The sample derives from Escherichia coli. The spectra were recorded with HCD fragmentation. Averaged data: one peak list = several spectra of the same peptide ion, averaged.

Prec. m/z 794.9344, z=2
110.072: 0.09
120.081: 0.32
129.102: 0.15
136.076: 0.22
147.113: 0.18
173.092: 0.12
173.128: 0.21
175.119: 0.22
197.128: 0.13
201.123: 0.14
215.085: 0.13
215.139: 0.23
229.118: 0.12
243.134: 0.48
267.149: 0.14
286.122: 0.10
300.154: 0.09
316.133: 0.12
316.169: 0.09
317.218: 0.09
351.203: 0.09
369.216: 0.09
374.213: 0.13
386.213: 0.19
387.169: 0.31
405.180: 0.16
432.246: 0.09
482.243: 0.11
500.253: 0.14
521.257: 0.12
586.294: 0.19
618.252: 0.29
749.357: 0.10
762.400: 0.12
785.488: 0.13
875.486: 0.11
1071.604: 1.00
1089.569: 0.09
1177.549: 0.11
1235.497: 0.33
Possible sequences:
1. ATMTLPVLLQGETSK: confident
Chemical formula: C69H121N17O23S; Order not shown by the fragments: A1-T2, M3-T4, P6-V7, L9-Q10, G11-S14
Fragment matches:
y1-H2O 129.102
y1 147.113
b2 173.092
b3-H2O 286.122
b4-H2O 387.169
b4 405.180
b5-H2O 500.253
y5 521.257
y7 762.400
y8 875.486
y10 1071.604